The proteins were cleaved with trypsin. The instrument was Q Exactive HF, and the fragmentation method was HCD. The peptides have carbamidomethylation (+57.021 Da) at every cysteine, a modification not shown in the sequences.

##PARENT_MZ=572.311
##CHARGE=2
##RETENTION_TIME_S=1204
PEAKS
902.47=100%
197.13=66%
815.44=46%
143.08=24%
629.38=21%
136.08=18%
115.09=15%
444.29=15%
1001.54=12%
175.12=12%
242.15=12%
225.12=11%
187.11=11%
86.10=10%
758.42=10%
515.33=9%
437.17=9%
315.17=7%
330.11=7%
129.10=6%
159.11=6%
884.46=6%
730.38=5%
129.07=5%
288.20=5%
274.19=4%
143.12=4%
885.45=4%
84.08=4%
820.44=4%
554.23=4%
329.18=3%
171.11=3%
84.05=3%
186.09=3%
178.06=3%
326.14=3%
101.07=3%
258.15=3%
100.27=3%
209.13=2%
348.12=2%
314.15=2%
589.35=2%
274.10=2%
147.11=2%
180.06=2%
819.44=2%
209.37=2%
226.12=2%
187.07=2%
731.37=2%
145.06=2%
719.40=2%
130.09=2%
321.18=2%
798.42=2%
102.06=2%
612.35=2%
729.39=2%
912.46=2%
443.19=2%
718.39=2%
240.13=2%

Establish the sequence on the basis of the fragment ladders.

The precursor, m/z 572.311 with charge state 2+, has neutral mass 1142.607 Da.

y ions: C-terminus first, starting mass water plus a proton (19.018):
y1 175.12: +156.10 = R
y2 274.19: +99.07 = V
y4 444.29: +170.10 = tentatively A + V, or G + L/I, order unknown
y5 515.33: +71.04 = A
y6 629.38: +114.05 = N
y7 758.42: +129.04 = E
y8 815.44: +57.02 = G
y9 902.47: +87.03 = S
y10 1001.54: +99.07 = V
MH+ - last y ion: 142.07 = tentatively A + A

For the b series, read from the N-terminus and start from a proton (1.007):
b2 143.08: +142.07 = tentatively A + A
b3 242.15: +99.07 = V
b4 329.18: +87.03 = S

Partial sequence: <gap 142.07>VSGENA<gap 170.10>VR.

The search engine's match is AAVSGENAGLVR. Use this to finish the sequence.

AA accounts for the 142.07 gap (calc. 142.074).
GL accounts for the 170.10 gap (calc. 170.106).
The whole peptide comes to 1142.604 Da, against 1142.607 measured.

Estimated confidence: very strong, 99%
What each peak is:
- 902.47: y9
- 815.44: y8
- 143.08: b2
- 629.38: y6
- 115.09: a2
- 444.29: y4
- 1001.54: y10
- 175.12: y1
- 242.15: b3
- 187.11: int VS
- 86.10: L/I immonium
- 758.42: y7
- 515.33: y5
- 159.11: int VS-CO
- 884.46: y9-H2O
- 129.07: int AG
- 274.19: y2
- 143.12: int AV-CO
- 885.45: y9-NH3
- 329.18: b4
- 171.11: int AV
- 84.05: E-H2O immonium
- 186.09: int NA
- 101.07: int AG-CO
- 258.15: int AVS
- 274.10: int SGE
- 187.07: int GE
- 145.06: int SG
- 102.06: E immonium
- 240.13: int AVS-H2O